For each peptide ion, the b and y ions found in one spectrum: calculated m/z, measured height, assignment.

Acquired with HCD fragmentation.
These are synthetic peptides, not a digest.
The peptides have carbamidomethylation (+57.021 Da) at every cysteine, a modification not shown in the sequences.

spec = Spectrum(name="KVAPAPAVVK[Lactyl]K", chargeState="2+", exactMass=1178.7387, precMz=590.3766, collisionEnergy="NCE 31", m_z=[147.113,228.171,299.208,347.229,357.231,441.276,446.297,476.795,545.366,713.456,734.456,784.493,833.524,881.545,952.583,1051.651], i=[611,230,366,270,82,360,172,156,10,402,29,241,88,999,690,245], assignment=["y1","b2","b3","y2","y6^2","y8^2","y3","y9^2","y4","y6","b8","y7","b9","y8","y9","y10"])

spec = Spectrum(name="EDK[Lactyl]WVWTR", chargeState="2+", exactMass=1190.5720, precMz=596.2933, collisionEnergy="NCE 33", m_z=[175.119,245.077,276.167,374.200,445.193,462.246,509.237,561.314,631.272,747.394,947.510], i=[650,41,263,52,241,948,48,862,90,999,176], assignment=["y1","b2","y2","y5^2","b3","y3","b7^2","y4","b4","y5","y6"])

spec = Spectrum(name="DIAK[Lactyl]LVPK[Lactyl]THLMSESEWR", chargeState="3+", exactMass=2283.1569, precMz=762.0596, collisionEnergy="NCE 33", m_z=[175.119,229.118,300.155,361.198,500.271,577.273,587.769,613.356,638.293,706.315,738.351,786.877,793.348,836.412,892.954,924.388,962.490,993.012,1037.472,1174.531,1275.579,1475.695,1572.748], i=[125,320,62,128,100,55,35,28,33,20,67,999,123,203,29,185,17,19,169,198,208,30,214], assignment=["y1","b2","b3","y2","b4","y4","y9^2","b5","y10^2","y5","y11^2","y12^2","y6","y13^2","y14^2","y7","b16^2","y15^2","y8","y9","y10","y11","y12"])

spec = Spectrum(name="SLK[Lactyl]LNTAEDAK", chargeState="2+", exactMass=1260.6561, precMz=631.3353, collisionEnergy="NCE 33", m_z=[147.113,201.123,218.150,333.177,365.211,401.239,462.219,514.324,522.764,531.277,533.257,558.283,587.819,628.366,634.304,748.347,861.431,1044.521,1061.547], i=[100,168,256,158,6,613,139,23,37,108,175,5,9,7,245,831,999,48,513], assignment=["y1","b2","y2","y3","b6^2","b3","y4","b4","b9^2","y9^2","y5","b10^2","y10^2","b5","y6","y7","y8","b9","y9"])

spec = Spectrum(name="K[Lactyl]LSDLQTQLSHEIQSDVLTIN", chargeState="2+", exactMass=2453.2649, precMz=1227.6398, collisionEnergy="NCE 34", m_z=[133.061,246.145,314.207,401.239,516.266,629.350,757.409,858.457,948.471,1002.547,1452.733,1565.817,1693.875], i=[382,319,999,410,639,282,124,140,183,112,283,217,172], assignment=["y1","y2","b2","b3","b4","b5","b6","b7","b16^2","y9","b12","b13","b14"])

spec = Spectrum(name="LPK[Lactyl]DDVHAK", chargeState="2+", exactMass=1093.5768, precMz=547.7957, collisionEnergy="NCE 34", m_z=[147.113,211.144,218.150,355.209,411.260,439.224,442.727,454.277,474.743,491.254,526.287,569.304,641.314,684.331,740.383,877.441,884.447,948.479,981.500], i=[60,30,128,78,41,52,33,96,12,999,6,38,33,135,47,19,215,10,131], assignment=["y1","b2","y2","y3","b3","b7^2","y7^2","y4","b8^2","y8^2","b4","y5","b5","y6","b6","b7","y7","b8","y8"])

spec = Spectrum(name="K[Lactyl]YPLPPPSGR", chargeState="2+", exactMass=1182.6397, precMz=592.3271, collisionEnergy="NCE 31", m_z=[175.119,232.140,257.143,305.669,336.192,362.211,364.187,410.737,416.225,461.239,513.278,574.324,610.331,723.415,820.468,865.482,983.531], i=[195,21,48,836,916,11,191,30,51,153,104,119,688,56,999,4,22], assignment=["y1","y2","y5^2","y6^2","b5^2","y7^2","b2","y8^2","y4","b3","y5","b4","y6","y7","y8","b7","y9"])

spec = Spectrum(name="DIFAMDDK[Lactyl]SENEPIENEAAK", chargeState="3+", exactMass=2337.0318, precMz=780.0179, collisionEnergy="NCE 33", m_z=[147.113,218.150,229.118,376.187,436.230,447.224,532.273,661.315,774.399,871.452,1330.612], i=[313,108,481,292,321,213,184,359,205,999,102], assignment=["y1","y2","b2","b3","y8^2","b4","y5","y6","y7","y8","y12"])